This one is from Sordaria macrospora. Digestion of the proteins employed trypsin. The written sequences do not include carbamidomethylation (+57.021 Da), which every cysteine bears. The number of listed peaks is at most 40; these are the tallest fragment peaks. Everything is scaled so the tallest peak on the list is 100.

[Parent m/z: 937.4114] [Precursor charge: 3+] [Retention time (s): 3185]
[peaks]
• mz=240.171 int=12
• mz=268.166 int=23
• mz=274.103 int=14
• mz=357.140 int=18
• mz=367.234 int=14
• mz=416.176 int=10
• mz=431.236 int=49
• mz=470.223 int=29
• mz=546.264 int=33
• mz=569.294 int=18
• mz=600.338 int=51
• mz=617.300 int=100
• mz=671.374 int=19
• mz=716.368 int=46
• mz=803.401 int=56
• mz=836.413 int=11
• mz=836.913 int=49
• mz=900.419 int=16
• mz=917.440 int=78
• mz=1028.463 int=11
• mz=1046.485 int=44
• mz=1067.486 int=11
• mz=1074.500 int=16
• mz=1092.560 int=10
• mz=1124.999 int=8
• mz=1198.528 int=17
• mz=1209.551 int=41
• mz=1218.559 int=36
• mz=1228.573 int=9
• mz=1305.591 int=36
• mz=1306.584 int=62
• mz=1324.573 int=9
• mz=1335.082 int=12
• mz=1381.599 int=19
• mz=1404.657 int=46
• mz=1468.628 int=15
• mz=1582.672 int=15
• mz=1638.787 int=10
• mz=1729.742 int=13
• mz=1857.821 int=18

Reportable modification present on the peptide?
No reportable modification.

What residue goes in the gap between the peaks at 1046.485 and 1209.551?
The gap is 163.066, which matches tyrosine (Y), residue mass 163.063.

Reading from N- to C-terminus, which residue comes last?
R, arginine.

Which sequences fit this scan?
AASGEFDFQKFNSGDYENSVADQQR
Confidence: 99%

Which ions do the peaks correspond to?
mz,ion
431.24,y3
546.26,y4
617.30,y5
716.37,y6
803.40,y7
917.44,y8
1046.49,y9
1209.55,y10
1324.57,y11
1381.60,y12
1468.63,y13
1582.67,y14
1729.74,y15
1857.82,y16
416.18,b5
1228.57,b11
900.42,y8-NH3
274.10,internal-SGE

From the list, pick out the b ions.
b5 and b11.